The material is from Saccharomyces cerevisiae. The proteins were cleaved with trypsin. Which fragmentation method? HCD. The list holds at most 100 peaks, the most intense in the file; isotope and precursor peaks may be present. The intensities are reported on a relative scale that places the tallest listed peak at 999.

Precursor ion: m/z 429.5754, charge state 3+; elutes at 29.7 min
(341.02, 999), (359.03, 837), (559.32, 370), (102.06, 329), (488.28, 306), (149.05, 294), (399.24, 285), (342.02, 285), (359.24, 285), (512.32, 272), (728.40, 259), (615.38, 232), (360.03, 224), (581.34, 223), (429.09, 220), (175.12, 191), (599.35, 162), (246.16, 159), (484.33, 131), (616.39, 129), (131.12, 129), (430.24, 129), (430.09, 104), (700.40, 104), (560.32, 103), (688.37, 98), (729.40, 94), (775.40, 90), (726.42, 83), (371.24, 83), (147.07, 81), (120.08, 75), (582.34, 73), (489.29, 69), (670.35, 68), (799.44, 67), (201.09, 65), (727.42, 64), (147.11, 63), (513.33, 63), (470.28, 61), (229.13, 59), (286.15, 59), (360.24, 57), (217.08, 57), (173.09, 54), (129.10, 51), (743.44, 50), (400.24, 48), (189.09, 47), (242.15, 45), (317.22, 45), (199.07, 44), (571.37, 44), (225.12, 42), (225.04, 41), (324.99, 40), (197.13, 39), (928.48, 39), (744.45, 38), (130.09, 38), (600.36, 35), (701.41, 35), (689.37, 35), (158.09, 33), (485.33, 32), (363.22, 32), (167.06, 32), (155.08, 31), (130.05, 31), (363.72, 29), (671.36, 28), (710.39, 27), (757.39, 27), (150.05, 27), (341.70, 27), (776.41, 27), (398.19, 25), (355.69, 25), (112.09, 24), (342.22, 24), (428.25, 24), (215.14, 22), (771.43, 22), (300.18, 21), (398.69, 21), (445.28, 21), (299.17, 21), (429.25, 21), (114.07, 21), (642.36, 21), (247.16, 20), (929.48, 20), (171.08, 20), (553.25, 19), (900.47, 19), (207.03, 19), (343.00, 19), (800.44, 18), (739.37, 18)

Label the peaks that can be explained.
102.06 = Imm-E | 112.09 = Imm-R-17 | 158.09 = y1-17 | 173.09 = internal EA-28 | 175.12 = y1 | 189.09 = internal SE-28 | 199.07 = internal SE-18 | 201.09 = internal EA | 217.08 = internal SE | 229.13 = y2-17 | 246.16 = y2 | 247.16 = y2 isotope | 286.15 = b2 | 300.18 = b5^2+ | 342.22 = y3-17 | 359.24 = y3 | 360.24 = y3 isotope | 371.24 = a3 | 399.24 = b3 | 400.24 = b3 isotope | 470.28 = y4-18 | 484.33 = a4 | 485.33 = a4 isotope | 488.28 = y4 | 489.29 = y4 isotope | 512.32 = b4 | 513.33 = b4 isotope | 559.32 = y5 | 560.32 = y5 isotope | 581.34 = b5-18 | 582.34 = b5-18 isotope | 599.35 = b5 | 600.36 = b5 isotope | 670.35 = y6-18 | 671.36 = y6-18 isotope | 688.37 = y6 | 689.37 = y6 isotope | 700.40 = a6 | 701.41 = a6 isotope | 710.39 = b6-18 | 728.40 = b6 | 729.40 = b6 isotope | 757.39 = y7-18 | 771.43 = a7 | 775.40 = y7 | 776.41 = y7 isotope | 799.44 = b7 | 800.44 = b7 isotope | 928.48 = b8 | 929.48 = b8 isotope

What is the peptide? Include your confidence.
- RELLSEAEIAR (confidence 99%)
Probable co-eluting peptide: LQGLQGLK, 2+, precursor 428.77. Ions: 147.11 = y1 | 242.15 = b2 | 299.17 = b3 | 317.22 = y3 | 445.28 = y4 | 615.38 = y6 | 743.44 = y7